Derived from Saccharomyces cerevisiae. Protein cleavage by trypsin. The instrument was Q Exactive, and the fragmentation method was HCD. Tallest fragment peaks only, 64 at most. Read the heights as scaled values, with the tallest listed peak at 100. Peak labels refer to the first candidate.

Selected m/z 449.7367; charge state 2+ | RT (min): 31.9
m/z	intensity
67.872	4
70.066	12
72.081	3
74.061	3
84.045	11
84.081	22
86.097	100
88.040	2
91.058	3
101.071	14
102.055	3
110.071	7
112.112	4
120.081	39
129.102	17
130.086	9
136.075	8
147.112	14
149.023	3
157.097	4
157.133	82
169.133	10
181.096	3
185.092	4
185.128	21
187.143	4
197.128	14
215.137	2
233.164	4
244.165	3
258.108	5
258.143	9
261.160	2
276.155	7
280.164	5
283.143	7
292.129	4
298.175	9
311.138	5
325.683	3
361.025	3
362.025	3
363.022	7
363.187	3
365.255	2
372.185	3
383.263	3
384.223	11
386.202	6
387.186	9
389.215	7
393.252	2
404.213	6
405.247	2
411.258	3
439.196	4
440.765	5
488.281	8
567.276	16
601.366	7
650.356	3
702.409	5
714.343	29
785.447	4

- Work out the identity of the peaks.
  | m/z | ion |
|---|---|
| 147.11 | y1 |
| 276.16 | y2 |
| 404.21 | y3 |
| 567.28 | y4 |
| 714.34 | y5 |
| 185.13 | b2 |
| 129.10 | y1-H2O |
| 130.09 | y1-NH3 |
| 258.14 | y2-H2O |
| 386.20 | y3-H2O |
| 387.19 | y3-NH3 |
| 157.13 | a2 |
| 233.16 | LF-CO internal |
| 258.11 | QE internal |
| 261.16 | LF internal |
| 283.14 | FY-CO internal |
| 292.13 | YQ internal |
| 311.14 | FY internal |
| 439.20 | FYQ internal |
| 84.05 | imm(E-H2O) |
| 84.08 | imm(K-NH3) |
| 86.10 | imm(L/I) |
| 101.07 | imm(Q) |
| 102.06 | imm(E) |
| 120.08 | imm(F) |
| 136.08 | imm(Y) |

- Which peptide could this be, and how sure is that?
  {"ALFYQEK": 0.99}

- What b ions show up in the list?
  b2.

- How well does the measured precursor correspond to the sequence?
  m/z (calc) = 449.7371; error = -0.9 ppm.

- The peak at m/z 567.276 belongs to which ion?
  Ion y4 is the peak at m/z 567.276: the last 4 residues (YQEK), charge 1+.

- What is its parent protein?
  [NU+] prion formation protein 1 (NEW1, Q08972), residues 555 to 561.